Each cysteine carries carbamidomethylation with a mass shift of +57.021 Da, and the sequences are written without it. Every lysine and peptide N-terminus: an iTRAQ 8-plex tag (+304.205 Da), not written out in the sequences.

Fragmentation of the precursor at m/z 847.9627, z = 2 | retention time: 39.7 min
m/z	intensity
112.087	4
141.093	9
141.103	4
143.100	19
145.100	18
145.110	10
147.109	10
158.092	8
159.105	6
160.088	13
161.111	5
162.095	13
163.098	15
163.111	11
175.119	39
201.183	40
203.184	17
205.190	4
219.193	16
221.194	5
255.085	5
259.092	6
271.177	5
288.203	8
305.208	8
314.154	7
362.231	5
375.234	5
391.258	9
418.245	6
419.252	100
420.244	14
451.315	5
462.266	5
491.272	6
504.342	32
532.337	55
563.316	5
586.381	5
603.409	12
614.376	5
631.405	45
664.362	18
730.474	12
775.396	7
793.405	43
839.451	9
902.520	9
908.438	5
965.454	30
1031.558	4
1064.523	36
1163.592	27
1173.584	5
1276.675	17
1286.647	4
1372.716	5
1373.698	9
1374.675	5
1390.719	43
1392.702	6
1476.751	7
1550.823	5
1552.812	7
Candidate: NLVVGDETTSSLR
Confidence in the match: very strong
PTMs: only the fixed ones; Mass error: -2.6 ppm; Matched intensity: 60%; Bond coverage: 12 of 12; Taxon: Homo sapiens; Precursor neutral mass: 1693.911 Da; Order taken from the database: none
Annotated peaks:
| m/z | ion |
|---|---|
| 112.087 | Imm-R-17 |
| 158.092 | y1-17 |
| 175.119 | y1 |
| 271.177 | y2-17 |
| 288.203 | y2 |
| 375.234 | y3 |
| 391.258 | a1 |
| 419.252 | b1 |
| 462.266 | y4 |
| 504.342 | a2 |
| 532.337 | b2 |
| 563.316 | y5 |
| 603.409 | a3 |
| 614.376 | b3-17 |
| 631.405 | b3 |
| 664.362 | y6 |
| 730.474 | b4 |
| 775.396 | y7-18 |
| 793.405 | y7 |
| 839.451 | precursor-17^2+ |
| 902.520 | b6 |
| 908.438 | y8 |
| 965.454 | y9 |
| 1031.558 | b7 |
| 1064.523 | y10 |
| 1163.592 | y11 |
| 1276.675 | y12 |

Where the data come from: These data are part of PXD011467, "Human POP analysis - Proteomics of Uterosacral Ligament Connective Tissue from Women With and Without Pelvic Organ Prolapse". Origin (species): Homo sapiens. enzyme=trypsin. Measurements were performed with Q Exactive as the instrument.